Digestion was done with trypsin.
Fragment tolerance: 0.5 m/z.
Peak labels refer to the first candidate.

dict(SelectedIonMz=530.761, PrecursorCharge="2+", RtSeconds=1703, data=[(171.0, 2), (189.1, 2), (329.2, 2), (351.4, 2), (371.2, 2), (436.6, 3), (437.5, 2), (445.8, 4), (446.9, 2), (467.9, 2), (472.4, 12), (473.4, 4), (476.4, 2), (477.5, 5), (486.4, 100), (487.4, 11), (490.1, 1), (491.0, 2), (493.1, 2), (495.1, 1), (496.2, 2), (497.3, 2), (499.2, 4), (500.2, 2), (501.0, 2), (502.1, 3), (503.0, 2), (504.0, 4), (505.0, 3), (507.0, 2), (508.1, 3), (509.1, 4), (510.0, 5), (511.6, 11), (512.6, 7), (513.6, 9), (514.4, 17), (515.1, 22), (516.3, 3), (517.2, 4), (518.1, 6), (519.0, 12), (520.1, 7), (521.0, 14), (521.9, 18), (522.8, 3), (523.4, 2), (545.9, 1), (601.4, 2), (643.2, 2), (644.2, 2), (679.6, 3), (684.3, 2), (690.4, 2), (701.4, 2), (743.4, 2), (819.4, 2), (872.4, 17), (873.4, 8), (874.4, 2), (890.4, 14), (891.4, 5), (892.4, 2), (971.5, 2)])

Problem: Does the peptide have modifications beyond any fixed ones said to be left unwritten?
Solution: The answer is no.

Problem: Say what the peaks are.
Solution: [(445.8, "y8(2+)"), (486.4, "b9(2+) or y9-18(2+)"), (499.2, "b5"), (521.9, "precursor-18(2+)"), (690.4, "y6"), (819.4, "y7"), (872.4, "b8"), (890.4, "y8"), (891.4, "y8 M+1")]

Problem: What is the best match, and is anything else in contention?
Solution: AVAEKDEEVA (99%)